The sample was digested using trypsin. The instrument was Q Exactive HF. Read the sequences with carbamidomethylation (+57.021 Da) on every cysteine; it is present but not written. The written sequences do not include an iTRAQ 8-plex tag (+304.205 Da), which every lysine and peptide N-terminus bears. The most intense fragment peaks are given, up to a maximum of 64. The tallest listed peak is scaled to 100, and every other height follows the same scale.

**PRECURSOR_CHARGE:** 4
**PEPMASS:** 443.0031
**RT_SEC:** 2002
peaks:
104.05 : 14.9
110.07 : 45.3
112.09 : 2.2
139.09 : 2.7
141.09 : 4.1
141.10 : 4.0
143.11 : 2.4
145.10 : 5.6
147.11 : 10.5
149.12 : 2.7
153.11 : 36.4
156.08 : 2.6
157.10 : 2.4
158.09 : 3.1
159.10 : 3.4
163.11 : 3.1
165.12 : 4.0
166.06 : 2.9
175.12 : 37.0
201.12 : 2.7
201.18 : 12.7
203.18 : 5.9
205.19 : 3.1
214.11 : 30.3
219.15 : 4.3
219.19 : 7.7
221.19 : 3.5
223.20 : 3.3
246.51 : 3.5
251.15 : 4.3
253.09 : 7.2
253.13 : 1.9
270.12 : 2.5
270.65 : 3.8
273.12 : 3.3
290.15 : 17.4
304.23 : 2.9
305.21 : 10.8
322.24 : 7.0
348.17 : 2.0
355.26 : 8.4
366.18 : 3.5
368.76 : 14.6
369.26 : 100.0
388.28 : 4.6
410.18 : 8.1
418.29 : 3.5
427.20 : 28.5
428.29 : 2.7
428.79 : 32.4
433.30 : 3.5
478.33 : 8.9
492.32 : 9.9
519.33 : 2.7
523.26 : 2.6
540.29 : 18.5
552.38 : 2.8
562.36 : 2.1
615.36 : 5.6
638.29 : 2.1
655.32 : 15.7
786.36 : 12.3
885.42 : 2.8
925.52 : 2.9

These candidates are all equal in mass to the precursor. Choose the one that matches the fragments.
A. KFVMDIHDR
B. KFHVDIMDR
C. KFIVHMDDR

A, i.e. KFVMDIHDR. The number of matched b and y ions is 12 for A, 4 for B and 4 for C.

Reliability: 99%
Fragment annotation: 104.05 is Imm-M; 110.07 is Imm-H; 112.09 is Imm-R-17; 158.09 is y1-17; 175.12 is y1; 214.11 is y3^2; 251.15 is int IH; 253.09 is int HD; 270.65 is y4^2; 273.12 is y2-17; 290.15 is y2; 366.18 is int DIH; 369.26 is b1^2; 410.18 is y3-17; 427.20 is y3; 492.32 is b3^2; 523.26 is y4-17; 540.29 is y4; 615.36 is b5^2; 638.29 is y5-17; 655.32 is y5; 786.36 is y6; 885.42 is y7